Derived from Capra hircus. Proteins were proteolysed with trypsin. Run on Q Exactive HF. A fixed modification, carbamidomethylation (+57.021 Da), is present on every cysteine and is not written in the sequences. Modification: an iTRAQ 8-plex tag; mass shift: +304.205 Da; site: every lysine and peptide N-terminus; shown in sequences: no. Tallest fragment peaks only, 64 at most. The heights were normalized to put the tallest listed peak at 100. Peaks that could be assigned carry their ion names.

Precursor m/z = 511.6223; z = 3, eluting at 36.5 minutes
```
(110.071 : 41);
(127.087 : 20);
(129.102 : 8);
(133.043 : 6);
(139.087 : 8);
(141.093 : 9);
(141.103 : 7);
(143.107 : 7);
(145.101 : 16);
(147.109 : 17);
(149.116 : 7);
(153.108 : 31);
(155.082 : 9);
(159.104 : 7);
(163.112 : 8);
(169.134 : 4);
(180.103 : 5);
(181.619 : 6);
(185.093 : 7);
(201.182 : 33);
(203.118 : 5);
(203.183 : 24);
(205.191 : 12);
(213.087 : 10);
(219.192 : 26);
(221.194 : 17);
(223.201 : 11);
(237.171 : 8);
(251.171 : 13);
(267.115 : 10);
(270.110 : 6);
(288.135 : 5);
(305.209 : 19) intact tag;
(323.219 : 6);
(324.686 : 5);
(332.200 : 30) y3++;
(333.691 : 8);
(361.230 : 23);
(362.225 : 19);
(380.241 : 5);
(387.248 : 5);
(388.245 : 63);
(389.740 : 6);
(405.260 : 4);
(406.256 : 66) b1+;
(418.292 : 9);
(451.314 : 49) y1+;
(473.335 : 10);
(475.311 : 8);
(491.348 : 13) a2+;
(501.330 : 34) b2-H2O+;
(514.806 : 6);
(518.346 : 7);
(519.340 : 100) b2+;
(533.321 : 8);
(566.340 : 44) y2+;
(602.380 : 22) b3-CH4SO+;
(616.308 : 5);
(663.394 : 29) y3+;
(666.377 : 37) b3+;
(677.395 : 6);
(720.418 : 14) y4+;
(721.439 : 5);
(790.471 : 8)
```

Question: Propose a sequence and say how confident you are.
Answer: TIM[Oxidation]FGPDK, probability 99%

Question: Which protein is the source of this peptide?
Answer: Calmegin (CLGN, A0A452EPL0), residues 173 to 180; number of other genes with the same peptide: 6.

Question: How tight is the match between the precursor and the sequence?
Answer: The theoretical value, m/z 511.6249, yields a relative error of -5.1 ppm.